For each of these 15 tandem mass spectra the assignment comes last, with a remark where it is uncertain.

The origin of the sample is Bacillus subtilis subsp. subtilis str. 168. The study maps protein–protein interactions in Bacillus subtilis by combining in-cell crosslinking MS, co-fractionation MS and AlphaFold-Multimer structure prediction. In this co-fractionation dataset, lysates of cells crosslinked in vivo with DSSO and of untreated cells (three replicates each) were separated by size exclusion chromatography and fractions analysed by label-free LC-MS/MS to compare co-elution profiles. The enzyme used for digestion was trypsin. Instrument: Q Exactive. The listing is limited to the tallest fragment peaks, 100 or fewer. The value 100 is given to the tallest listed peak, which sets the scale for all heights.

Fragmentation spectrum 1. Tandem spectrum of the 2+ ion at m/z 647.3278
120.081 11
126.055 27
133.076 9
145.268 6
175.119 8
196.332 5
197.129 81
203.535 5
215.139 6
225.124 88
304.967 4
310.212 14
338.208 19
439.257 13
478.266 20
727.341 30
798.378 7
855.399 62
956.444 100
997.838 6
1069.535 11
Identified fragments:
a2	197.129
b2	225.124
a3	310.212
b3	338.208
y7	956.444
y8	1069.535
Candidate: (pyro)-QLIKYEQNM(ox)K
P(correct): 60%
Close rivals: none of these (prob. 40%)

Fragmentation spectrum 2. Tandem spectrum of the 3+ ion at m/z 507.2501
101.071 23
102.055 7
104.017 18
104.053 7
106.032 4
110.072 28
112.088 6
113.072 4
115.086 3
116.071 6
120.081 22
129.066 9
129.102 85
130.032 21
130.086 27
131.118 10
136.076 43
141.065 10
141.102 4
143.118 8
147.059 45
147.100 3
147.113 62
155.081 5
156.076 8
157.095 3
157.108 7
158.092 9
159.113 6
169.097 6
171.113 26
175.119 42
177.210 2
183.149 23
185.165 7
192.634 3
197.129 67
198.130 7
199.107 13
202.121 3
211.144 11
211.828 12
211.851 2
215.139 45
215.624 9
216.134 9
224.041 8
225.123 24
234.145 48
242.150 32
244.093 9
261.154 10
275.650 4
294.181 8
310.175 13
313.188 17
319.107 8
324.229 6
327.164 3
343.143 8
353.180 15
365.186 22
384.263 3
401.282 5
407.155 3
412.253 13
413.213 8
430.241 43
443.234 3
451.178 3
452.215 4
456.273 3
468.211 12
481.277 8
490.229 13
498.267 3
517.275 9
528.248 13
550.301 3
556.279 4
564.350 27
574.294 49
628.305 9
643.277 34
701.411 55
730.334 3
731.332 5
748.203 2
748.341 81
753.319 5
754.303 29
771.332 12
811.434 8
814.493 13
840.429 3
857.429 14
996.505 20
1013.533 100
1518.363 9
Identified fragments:
immonium Q	101.071
immonium R-NH3	112.088
y1-H2O	157.108
y1-NH3	158.092
y1	175.119
y4++	215.624
b2-NH3	225.123
b2	242.150
b3	313.188
internal-C[+71.0371]GS	319.107
a4	384.263
b4	412.253
y4-NH3	413.213
y4	430.241
y5	517.275
y6-H2O	556.279
y6	574.294
y7-H2O	730.334
y7	748.341
Candidate: LQAVC[+71.0371]SVC[+71.0371]GSPASR
P(correct): 90%

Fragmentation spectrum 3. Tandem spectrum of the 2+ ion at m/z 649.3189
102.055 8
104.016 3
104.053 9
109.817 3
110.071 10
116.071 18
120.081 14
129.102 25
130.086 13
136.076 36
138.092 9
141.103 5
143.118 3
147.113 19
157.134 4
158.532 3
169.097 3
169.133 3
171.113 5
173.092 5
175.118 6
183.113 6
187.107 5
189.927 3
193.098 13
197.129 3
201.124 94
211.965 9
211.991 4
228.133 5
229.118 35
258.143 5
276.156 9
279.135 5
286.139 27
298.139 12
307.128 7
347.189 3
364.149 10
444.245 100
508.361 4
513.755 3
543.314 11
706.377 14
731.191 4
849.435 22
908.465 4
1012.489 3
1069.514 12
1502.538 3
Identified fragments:
immonium E	102.055
y1-H2O	129.102
y1-NH3	130.086
immonium Y	136.076
internal-PA-CO	141.103
internal-LG-CO	143.118
y1	147.113
internal-PA	169.097
internal-LG	171.113
a2	201.124
b2	229.118
a3	258.143
y2	276.156
b3	286.139
internal-PAE	298.139
y3	347.189
y4	444.245
y7	849.435
y8	1012.489
y9	1069.514
Candidate: DLGYEYIPAEK
P(correct): 99%
Mass error: -0.4 ppm | Matched intensity: 69% | Residues the ladder does not order: D1-L2, E5-I7

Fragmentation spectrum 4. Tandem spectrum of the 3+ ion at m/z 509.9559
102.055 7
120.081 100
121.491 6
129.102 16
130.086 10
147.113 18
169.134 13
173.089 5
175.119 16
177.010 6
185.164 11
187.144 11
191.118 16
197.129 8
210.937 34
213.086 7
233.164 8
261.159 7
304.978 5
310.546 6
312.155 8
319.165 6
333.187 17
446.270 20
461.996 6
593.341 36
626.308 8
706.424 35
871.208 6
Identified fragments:
immonium F	120.081
internal-VP-CO	169.134
y1	175.119
internal-VP	197.129
internal-DP	213.086
internal-IF-CO	233.164
internal-IF	261.159
internal-PDV	312.155
y3	333.187
y4	446.270
y5	593.341
b6	626.308
y6	706.424
Candidate: AKDPDVPVIFISAR
P(correct): 90%
Mass error: +0.1 ppm | Matched intensity: 62% | Residues the ladder does not order: A1-V6, P7-V8, S12-A13

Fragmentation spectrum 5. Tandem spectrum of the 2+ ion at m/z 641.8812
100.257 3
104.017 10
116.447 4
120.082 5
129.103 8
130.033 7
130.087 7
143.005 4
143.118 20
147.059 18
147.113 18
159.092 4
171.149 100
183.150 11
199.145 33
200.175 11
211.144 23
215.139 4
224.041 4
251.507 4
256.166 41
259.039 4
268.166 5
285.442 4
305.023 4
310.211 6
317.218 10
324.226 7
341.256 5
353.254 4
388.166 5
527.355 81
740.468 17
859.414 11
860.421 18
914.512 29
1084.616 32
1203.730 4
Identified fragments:
y1-H2O	129.103
y1-NH3	130.087
y1	147.113
a2	171.149
internal-PI-CO	183.150
b2	199.145
internal-PI	211.144
b3	256.166
internal-PIG	268.166
internal-VPI	310.211
y3	317.218
internal-C[+71.0371]NV	388.166
y5	527.355
y7	740.468
y8	914.512
y10	1084.616
Candidate: VVGLC[+71.0371]NVPIGIK
P(correct): 90%

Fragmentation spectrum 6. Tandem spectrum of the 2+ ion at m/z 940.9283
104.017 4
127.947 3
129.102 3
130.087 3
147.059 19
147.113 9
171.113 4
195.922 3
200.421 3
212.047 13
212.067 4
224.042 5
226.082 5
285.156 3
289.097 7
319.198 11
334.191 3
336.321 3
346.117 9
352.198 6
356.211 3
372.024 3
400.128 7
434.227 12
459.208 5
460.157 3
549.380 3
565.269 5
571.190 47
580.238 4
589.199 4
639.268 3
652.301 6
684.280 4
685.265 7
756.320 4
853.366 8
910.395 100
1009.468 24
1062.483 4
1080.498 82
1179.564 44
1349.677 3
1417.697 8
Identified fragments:
y1-H2O	129.102
y1-NH3	130.087
y1	147.113
internal-GL	171.113
b2-H2O	226.082
internal-NGL	285.156
internal-NC[+71.0371]	289.097
y3	319.198
internal-C[+71.0371]NG	346.117
b3-H2O	400.128
y4	434.227
y5	565.269
b5-H2O	571.190
b5	589.199
y6	652.301
b6-H2O	684.280
b6-NH3	685.265
y9	853.366
y10	910.395
y11	1009.468
y12-H2O	1062.483
y12	1080.498
y13	1179.564
y15	1349.677
Candidate: ENC[+71.0371]NGLVAVGGGSSMDTAK
P(correct): 90%

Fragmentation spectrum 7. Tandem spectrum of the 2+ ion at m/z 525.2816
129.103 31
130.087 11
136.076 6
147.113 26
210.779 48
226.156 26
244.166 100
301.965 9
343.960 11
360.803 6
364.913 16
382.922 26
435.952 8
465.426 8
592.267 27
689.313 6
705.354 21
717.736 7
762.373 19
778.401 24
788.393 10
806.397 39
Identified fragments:
y1-H2O	129.103
y1-NH3	130.087
y1	147.113
y2-H2O	226.156
y2	244.166
b4	592.267
b5	705.354
a6	778.401
b6-H2O	788.393
b6	806.397
Candidate: RC[+71.0371]FNLTPK
P(correct): 90%

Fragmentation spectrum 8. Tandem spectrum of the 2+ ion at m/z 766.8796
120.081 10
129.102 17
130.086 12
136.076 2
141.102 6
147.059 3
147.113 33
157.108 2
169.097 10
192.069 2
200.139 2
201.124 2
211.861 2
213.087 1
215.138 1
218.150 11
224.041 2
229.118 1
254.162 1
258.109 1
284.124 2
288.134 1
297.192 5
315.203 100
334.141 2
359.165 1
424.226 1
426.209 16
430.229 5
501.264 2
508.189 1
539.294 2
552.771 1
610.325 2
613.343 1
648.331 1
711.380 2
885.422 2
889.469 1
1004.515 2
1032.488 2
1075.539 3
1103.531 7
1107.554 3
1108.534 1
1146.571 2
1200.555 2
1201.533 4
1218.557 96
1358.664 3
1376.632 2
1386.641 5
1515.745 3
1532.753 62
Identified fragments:
immonium F	120.081
y1-H2O	129.102
y1-NH3	130.086
internal-PA-CO	141.102
y1	147.113
internal-PA	169.097
y2-H2O	200.139
y2-NH3	201.124
internal-DP	213.087
y2	218.150
internal-DI	229.118
b2	254.162
internal-ADP	284.124
y3-H2O	297.192
y3	315.203
internal-FAD	334.141
b4	426.209
y4	430.229
y5	501.264
internal-C[+71.0371]FAD	508.189
b5	539.294
b6	610.325
y6	648.331
b7	711.380
b8	885.422
b9	1032.488
a10	1075.539
b10	1103.531
y10	1107.554
b11-H2O	1200.555
b11-NH3	1201.533
b11	1218.557
b13	1386.641
precursor	1532.753
Candidate: RPGDIATC[+71.0371]FADPAK
P(correct): 90%

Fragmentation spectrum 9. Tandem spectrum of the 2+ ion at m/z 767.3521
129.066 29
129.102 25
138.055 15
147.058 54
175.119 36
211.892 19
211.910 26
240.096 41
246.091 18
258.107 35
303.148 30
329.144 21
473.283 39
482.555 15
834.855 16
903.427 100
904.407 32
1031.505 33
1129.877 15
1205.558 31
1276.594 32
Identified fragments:
y1	175.119
b2-H2O	240.096
internal-AC[+71.0371]	246.091
b2	258.107
internal-C[+71.0371]K	303.148
b3	329.144
y4	473.283
y8	903.427
y9	1031.505
y10	1205.558
y11	1276.594
Candidate: EQAC[+71.0371]KGEEDNLAR
P(correct): 90%

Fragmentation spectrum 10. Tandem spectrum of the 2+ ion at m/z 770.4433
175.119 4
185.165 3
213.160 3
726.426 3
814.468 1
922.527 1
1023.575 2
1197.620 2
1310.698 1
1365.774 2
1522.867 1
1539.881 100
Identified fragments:
y1	175.119
a2	185.165
b2	213.160
y7	726.426
b7	814.468
y9-NH3	922.527
y10-NH3	1023.575
y11-NH3	1197.620
y12-NH3	1310.698
b13	1365.774
precursor	1539.881
Candidate: IVLC[+71.0371]TGRPIGGVQR
P(correct): 60%
Close rivals: none of these (prob. 40%)

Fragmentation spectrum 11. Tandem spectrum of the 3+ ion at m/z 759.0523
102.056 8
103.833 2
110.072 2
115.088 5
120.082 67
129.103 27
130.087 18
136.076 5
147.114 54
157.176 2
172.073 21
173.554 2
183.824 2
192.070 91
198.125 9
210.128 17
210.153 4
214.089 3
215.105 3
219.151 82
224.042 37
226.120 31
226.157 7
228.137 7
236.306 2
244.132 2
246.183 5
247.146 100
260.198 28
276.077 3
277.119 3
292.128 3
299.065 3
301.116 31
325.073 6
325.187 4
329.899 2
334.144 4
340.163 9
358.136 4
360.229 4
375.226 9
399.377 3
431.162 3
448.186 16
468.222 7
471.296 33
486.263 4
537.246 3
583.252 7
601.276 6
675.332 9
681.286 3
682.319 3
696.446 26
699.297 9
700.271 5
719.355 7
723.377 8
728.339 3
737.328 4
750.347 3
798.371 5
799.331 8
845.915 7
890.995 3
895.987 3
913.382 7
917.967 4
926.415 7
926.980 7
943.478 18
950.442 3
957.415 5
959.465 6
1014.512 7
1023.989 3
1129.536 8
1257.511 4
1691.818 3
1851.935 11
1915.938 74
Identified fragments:
immonium E	102.056
immonium F	120.082
y1-H2O	129.103
y1-NH3	130.087
y1	147.114
internal-PQ-CO	198.125
internal-DV	215.105
a2	219.151
internal-PQ	226.120
internal-PK	226.157
internal-QV	228.137
y2	246.183
b2	247.146
internal-PQV	325.187
internal-PQN	340.163
internal-NQD	358.136
b3	360.229
internal-PQNQ	468.222
y4	471.296
internal-PQNQD	583.252
internal-PQNQDV	682.319
y6	696.446
y14++	845.915
y16-CH4SO	1851.935
y16	1915.938
Candidate: FVIPQNQDVEDFM(ox)PKPQVK
P(correct): 90%
Mass error: -0.2 ppm | Matched intensity: 56% | Residues the ladder does not order: F1-V2, P4-Q5, N6-M13, P14-K15, P16-Q17

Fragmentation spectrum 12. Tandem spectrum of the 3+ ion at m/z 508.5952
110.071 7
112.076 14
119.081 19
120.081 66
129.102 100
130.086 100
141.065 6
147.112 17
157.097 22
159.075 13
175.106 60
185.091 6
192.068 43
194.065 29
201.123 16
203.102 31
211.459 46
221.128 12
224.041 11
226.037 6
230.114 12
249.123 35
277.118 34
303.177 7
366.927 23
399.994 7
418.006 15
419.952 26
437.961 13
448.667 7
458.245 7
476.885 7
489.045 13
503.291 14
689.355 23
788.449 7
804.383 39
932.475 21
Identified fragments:
immonium F	120.081
a2	175.106
b2-H2O	185.091
b2	203.102
y2	303.177
y4	503.291
y6	689.355
y7	804.383
y8	932.475
Candidate: TTFEIKDGETVQR
P(correct): 99%
Mass error: +0.7 ppm | Matched intensity: 29% | Residues the ladder does not order: F3-I5, G8-E9, T10-V11, Q12-R13

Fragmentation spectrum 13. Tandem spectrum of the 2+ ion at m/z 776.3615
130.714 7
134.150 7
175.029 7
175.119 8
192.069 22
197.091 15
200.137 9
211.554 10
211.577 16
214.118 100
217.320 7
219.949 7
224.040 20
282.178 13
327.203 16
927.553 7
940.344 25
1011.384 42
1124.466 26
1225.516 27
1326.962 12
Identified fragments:
y1	175.119
y7	940.344
y8	1011.384
Candidate: IAVEKAEGEM[+15.9949]C[+71.0371]ER
P(correct): 90%

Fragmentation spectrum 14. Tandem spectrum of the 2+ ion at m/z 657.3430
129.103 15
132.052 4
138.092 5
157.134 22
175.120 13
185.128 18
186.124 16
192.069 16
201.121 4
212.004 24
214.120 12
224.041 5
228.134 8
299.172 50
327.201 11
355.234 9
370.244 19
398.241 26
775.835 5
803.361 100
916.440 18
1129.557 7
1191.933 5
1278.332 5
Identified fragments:
a2	157.134
y1	175.120
b2	185.128
internal-NV-CO	186.124
internal-NV	214.120
internal-LN	228.134
b3	299.172
internal-LNV	327.201
a4	370.244
b4	398.241
y6	803.361
y7	916.440
y9	1129.557
Candidate: ALNVIPC[+71.0371]GYHR
P(correct): 90%

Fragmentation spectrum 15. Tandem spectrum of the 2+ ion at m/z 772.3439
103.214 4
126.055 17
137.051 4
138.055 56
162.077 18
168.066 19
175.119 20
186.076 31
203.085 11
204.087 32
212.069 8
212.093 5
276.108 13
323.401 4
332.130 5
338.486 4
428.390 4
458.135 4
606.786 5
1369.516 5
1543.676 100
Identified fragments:
y1	175.119
b2	203.085
b3	332.130
y11++	606.786
precursor	1543.676
Candidate: MAESGTASEYRGER
P(correct): 60%
Close rivals: none of these (prob. 40%)